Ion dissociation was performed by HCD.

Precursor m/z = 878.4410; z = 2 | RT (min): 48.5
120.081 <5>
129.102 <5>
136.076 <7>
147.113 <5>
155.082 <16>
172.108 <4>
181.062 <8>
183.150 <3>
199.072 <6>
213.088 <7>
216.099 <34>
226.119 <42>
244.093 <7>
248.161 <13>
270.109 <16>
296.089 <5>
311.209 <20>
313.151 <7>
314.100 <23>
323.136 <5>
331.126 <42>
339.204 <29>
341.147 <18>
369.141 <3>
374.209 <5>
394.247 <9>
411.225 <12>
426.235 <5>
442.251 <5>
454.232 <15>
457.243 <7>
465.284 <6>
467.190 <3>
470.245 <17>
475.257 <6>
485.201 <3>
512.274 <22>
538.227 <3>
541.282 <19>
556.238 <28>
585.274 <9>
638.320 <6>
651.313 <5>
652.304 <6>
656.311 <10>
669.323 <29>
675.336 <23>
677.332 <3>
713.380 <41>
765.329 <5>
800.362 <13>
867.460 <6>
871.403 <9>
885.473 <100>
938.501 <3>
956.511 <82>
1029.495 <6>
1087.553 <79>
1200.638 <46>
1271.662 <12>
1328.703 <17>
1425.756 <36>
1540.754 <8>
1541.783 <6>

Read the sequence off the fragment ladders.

From precursor m/z 878.4410 and charge 2+, the neutral mass comes to 1754.867 Da.

y ladder, starting at 19.018 for water plus a proton, read from the C-terminus:
y1 147.113: +128.095 = K
y2 248.161: +101.048 = T
y3 411.225: +163.064 = Y
y4 512.274: +101.049 = T
y5 675.336: +163.062 = Y
y7 885.473: +210.137 = a gap that may be L/I + P (this step gives no order)
y8 956.511: +71.038 = A
y9 1087.553: +131.042 = M
y10 1200.638: +113.085 = L/I
y ion 1328.703: +128.065 = a gap that may be Q, or A + G (this step gives no order)
y ion 1425.756: +97.053 = P
From the last y ion to the whole peptide (MH+): 330.12 = residues not identified by this step

b ladder (N-terminus first), start = proton (1.007):
b2 216.099: +215.092 = a gap that may be N + T, or Q + S (this step gives no order)
b3 331.126: +115.027 = D
b5 485.201: +154.075 = a gap that may be G + P (this step gives no order)
b6 556.238: +71.037 = A
b7 669.323: +113.085 = L/I
b8 800.362: +131.039 = M
b9 871.403: +71.041 = A

Joining the ladders at b 485.201 and y 1328.703: 57.02 = G

Result: <gap 215.092>DPGALMA<gap 210.137>YTYTK, incomplete where a mass is shown. L = Leu or Ile.

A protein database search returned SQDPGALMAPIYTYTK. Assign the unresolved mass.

- SQ: calculated 215.091, observed 215.092
- PI: calculated 210.137, observed 210.137
Its calculated mass is 1754.855 Da, and the precursor gives 1754.867.

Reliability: 0.99
Fragment annotation:
129.102: y1-H2O
136.076: imm(Y)
147.113: y1
155.082: internal PG
199.072: b2-NH3
213.088: internal DP
216.099: b2
226.119: internal PGA
244.093: internal QD
248.161: y2
270.109: internal DPG
314.100: b3-NH3
331.126: b3
339.204: internal PGAL
341.147: internal QDP
374.209: internal PIY
411.225: y3
467.190: b5-H2O
470.245: y8-NH3^2
475.257: internal PIYT
485.201: b5
512.274: y4
538.227: b6-H2O
541.282: internal PGALMA
556.238: b6
638.320: internal PIYTY
651.313: b7-H2O
669.323: b7
675.336: y5
713.380: y13^2
800.362: b8
867.460: y7-H2O
871.403: b9
885.473: y7
938.501: y8-H2O
956.511: y8
1087.553: y9
1200.638: y10
1328.703: y12
1425.756: y13